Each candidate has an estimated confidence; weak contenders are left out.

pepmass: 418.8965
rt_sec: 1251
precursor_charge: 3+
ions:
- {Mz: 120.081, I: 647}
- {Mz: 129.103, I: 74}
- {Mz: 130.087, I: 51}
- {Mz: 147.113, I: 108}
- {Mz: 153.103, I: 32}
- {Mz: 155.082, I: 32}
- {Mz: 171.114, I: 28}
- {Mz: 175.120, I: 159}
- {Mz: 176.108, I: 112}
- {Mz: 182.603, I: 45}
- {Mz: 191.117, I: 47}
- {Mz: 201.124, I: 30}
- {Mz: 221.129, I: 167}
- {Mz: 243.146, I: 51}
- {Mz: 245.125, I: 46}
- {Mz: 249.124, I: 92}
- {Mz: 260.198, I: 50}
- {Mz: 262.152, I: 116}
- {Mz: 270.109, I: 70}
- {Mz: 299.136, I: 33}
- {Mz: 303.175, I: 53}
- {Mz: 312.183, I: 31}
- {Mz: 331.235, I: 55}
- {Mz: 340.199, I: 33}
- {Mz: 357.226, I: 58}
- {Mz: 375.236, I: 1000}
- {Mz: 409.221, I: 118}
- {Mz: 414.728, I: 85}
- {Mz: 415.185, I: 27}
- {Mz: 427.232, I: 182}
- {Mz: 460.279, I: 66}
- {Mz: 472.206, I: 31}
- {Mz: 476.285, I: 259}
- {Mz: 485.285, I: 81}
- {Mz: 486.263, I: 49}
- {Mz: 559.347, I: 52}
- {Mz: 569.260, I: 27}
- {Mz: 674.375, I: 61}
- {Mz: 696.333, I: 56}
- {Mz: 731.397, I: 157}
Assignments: 147.113 (y1+ +K), 260.198 (y2+ +I), 331.235 (y3+ +A), 460.279 (y4+ +E), 559.347 (y5+ +V), 674.375 (y6+ +D), 731.397 (y7+ +G), 414.728 (y8++ +P), 243.146 (b3+ +KGG), 340.199 (b4+ +P), 427.232 (b5+ +S), 696.333 (b8+ +PGD), 129.103 (y1-H2O+), 130.087 (y1-NH3+), 409.221 (b5-H2O+), 270.109 (int PGD), 299.136 (int GGPS), 415.185 (int DVEA), 569.260 (int PGDVEA)
Candidate peptides:
  KGGPSPGDVEAIK: 99%
Molecular formula: C54H91N15O19; Precursor mass error: +4.9 ppm; Matched intensity: 30%; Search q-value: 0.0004; Protein: U2 small nuclear ribonucleoprotein A' (SNRPA1, P09661); Protein positions: 193-205; Organism: Homo sapiens; Neutral mass: 1253.668 Da; Order taken from the database: K1-G3

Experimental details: Sample from Homo sapiens. The proteins were cleaved with trypsin. Measured on Q Exactive (HCD).